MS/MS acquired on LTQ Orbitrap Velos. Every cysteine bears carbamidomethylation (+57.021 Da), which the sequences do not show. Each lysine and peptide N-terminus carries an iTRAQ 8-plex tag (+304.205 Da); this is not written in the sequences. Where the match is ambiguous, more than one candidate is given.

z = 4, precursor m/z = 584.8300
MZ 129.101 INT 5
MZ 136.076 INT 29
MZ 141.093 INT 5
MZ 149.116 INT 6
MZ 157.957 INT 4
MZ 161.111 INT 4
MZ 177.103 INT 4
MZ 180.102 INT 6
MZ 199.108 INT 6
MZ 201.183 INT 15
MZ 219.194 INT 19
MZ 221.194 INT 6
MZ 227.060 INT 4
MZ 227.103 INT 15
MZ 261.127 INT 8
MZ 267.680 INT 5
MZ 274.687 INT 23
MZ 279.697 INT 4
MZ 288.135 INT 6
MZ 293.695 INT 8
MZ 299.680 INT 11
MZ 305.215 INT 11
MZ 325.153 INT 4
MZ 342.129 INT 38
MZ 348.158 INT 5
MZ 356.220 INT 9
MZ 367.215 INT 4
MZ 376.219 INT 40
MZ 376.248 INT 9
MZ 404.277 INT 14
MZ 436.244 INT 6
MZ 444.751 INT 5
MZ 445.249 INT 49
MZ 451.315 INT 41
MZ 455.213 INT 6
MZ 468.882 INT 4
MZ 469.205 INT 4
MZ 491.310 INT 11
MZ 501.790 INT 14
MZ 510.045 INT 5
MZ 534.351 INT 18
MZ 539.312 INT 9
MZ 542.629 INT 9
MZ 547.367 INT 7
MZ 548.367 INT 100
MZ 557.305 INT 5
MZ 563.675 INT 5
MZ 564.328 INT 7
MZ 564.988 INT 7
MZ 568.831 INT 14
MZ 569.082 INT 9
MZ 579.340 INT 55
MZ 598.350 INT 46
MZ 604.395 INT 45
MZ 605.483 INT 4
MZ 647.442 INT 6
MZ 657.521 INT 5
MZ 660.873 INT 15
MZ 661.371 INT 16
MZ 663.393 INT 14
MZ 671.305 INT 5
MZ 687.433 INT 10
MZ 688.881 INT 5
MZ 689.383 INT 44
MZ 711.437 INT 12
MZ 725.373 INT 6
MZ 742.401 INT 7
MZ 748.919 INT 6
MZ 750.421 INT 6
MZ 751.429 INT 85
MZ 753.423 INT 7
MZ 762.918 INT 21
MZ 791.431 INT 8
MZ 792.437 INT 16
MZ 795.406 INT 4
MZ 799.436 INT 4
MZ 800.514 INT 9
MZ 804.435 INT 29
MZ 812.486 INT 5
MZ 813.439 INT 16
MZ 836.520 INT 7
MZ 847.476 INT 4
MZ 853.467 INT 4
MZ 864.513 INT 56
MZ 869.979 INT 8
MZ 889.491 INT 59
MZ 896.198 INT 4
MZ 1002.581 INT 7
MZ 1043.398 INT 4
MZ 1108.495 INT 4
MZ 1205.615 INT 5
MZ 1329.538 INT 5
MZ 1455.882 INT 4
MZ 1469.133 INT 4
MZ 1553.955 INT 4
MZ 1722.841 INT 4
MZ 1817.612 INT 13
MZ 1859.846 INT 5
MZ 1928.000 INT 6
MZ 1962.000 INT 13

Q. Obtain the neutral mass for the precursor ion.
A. Take the m/z, subtract 1.00728, multiply what remains by 4, and you get 2335.291 Da.

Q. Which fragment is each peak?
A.
ion	m/z
y1 +K	451.315
y2 +M(ox)	598.350
y2^2	299.680
y3 +L	711.437
y3^2	356.220
y4 +T	812.486
b1 +A	376.248
b2 +Y	539.312
b4 +AD	725.373
b5^2 +K	579.340
b6^2 +Y	660.873
b7^2 +G	689.383
b8^2 +F	762.918
b9^2 +T	813.439
b10^2 +L	869.979
y2-CH4SO	534.351
y2-CH4SO^2	267.680
y3-CH4SO	647.442
b9-H2O^2	804.435
parent-CH4SO^4	568.831
internal YGFT	469.205
Imm-Y	136.076
intact tag	305.215
parent-CH4SO^4 M+1	569.082
b6^2 M+1	661.371

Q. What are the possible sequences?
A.
* AYADKYGFTLM(ox)K (high)